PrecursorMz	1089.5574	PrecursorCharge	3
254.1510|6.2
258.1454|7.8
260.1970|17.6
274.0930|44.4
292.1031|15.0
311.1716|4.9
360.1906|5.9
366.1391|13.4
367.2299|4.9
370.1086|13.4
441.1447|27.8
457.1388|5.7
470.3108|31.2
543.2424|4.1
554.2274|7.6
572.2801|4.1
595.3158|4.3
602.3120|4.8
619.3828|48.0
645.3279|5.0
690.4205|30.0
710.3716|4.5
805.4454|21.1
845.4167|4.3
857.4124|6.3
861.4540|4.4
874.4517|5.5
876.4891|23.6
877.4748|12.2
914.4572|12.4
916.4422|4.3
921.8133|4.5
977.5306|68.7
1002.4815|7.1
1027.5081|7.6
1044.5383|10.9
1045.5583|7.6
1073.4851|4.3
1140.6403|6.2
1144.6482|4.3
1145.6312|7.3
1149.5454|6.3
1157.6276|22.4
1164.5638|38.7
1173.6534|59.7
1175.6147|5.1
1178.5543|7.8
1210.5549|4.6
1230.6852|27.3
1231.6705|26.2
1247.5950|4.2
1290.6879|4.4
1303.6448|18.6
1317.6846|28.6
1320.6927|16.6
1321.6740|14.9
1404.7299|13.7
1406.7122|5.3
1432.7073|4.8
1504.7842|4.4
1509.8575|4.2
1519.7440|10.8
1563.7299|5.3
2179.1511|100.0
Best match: LGSAVGQGGFGLLYLANEDSSGPVTADAPYVIK
Confidence: 99%
Competing matches: none found
PTMs: none
Elemental formula: C147H228N36O48
Monoisotopic mass: 3265.6507 Da
Share of listed intensity explained: 48%
Interpreted peaks: 254.1510 is internal-GPV, 258.1454 is b3, 260.1970 is y2, 311.1716 is b4-H2O, 360.1906 is internal-PYV, 595.3158 is b7-H2O, 619.3828 is y5, 690.4205 is y6, 805.4454 is y7, 857.4124 is b10-NH3, 874.4517 is b10, 876.4891 is y8, 977.5306 is y9, 1027.5081 is b12-NH3, 1044.5383 is b12, 1157.6276 is b13, 1173.6534 is y11, 1230.6852 is y12, 1303.6448 is b14-NH3, 1317.6846 is y13, 1320.6927 is b14, 1404.7299 is y14, 1519.7440 is y15

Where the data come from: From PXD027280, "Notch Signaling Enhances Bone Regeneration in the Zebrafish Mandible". The sample was obtained from Danio rerio. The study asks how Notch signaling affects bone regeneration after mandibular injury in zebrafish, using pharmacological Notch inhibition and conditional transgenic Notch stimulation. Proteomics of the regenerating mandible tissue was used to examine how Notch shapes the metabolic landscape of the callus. Sample details: material: regenerating mandible tissue. The sample was digested using trypsin. Instrument used: Q Exactive HF. These are deconvoluted peaks, so an ion of higher charge, the precursor included, can appear at its 1+ m/z.